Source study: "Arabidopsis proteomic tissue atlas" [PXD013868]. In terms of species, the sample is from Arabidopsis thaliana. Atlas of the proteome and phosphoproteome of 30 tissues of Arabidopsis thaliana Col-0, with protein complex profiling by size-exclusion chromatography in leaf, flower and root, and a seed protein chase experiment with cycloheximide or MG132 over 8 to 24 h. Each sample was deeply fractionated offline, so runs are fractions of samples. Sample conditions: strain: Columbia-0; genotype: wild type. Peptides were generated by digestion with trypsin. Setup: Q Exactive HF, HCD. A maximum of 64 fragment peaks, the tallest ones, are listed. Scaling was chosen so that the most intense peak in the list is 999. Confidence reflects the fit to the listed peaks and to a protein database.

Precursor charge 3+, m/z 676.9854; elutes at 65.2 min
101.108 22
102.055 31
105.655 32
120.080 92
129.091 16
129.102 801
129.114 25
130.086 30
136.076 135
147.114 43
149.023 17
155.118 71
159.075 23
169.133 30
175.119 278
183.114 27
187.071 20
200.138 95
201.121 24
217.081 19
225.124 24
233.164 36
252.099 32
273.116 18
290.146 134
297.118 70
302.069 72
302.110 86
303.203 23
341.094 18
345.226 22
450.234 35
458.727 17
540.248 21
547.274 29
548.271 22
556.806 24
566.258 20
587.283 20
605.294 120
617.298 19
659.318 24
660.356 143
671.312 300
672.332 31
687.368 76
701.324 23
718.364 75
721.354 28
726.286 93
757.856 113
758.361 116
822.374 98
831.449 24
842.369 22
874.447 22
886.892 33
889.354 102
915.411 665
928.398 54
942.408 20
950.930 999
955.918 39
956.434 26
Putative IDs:
1. KAGEEIRDQLYC[+57.0215]FEDR (almost certain)
Modified residues: carbamidomethylation on C12; Chemical formula: C86H133N25O30S; Precursor mass error: -1.3 ppm; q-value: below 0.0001
Interpreted peaks:
101.108 22 a1
102.055 31 imm(E)
105.655 32 ?
120.080 92 b3-H2O(2+)
129.091 16 ?
129.102 801 ?
129.114 25 imm(R)
130.086 30 ?
136.076 135 imm(Y)
147.114 43 ?
149.023 17 ?
155.118 71 ?
159.075 23 GE-CO internal
169.133 30 ?
175.119 278 y1
183.114 27 b2-NH3
187.071 20 GE internal
200.138 95 b2
201.121 24 ?
217.081 19 ?
225.124 24 ?
233.164 36 ?
252.099 32 ?
273.116 18 y2-NH3
290.146 134 y2
297.118 70 ?
302.069 72 ?
302.110 86 ?
303.203 23 ?
341.094 18 ?
345.226 22 ?
450.234 35 b8(2+)
458.727 17 ?
540.248 21 ?
547.274 29 ?
548.271 22 ?
556.806 24 ?
566.258 20 y4
587.283 20 ?
605.294 120 ?
617.298 19 ?
659.318 24 ?
660.356 143 ?
671.312 300 precursor-NH3(3+)
672.332 31 ?
687.368 76 ?
701.324 23 y10(2+)
718.364 75 ?
721.354 28 ?
726.286 93 y5
757.856 113 y11(2+)
758.361 116 y11(2+) isotope
822.374 98 y12(2+)
831.449 24 ?
842.369 22 ?
874.447 22 ?
886.892 33 y13(2+)
889.354 102 y6
915.411 665 y14(2+)
928.398 54 ?
942.408 20 y15-NH3(2+)
950.930 999 y15(2+)
955.918 39 ?
956.434 26 ?